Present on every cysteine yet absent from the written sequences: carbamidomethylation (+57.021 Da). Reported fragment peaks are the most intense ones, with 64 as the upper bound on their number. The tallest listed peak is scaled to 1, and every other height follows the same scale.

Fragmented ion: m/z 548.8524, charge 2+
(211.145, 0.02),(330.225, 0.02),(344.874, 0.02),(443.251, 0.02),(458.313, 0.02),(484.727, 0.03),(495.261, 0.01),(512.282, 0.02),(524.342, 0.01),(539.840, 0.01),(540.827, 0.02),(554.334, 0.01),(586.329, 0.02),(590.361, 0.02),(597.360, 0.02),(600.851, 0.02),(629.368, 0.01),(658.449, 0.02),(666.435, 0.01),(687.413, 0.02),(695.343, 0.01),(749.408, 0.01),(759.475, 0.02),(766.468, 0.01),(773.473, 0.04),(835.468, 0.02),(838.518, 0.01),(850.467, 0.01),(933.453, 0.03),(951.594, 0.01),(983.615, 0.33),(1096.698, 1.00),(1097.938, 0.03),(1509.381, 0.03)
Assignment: LPLDLK[hydroxyisobutyryl]ALK 85%; else LPLDLKALK[hydroxyisobutyryl] 5%
Positional isomers that this scan does not fully resolve.
Molecular formula: C52H93N11O14; Calculated mass: 1095.6903 Da; Mass error: -0.1 ppm; Explained intensity: 75%; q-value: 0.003; Observed mass: 1095.690 Da; Residues whose order the peaks leave open: L5-K6, A7-K9
Matched peaks (best match):
ion	m/z
precursor	1096.698
y8	983.615
y6	773.473
internal DLK[hydroxyisobutyryl]	443.251
b2	211.145
y5	658.449
precursor-H2O++	539.840
b6	766.468

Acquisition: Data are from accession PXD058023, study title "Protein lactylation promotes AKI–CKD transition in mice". The sample comes from Mus musculus. Experimental condition: material: kidney. Proteins were digested with trypsin. The instrument in this experiment was timsTOF Pro. These are deconvoluted peaks, so an ion of higher charge, the precursor included, can appear at its 1+ m/z.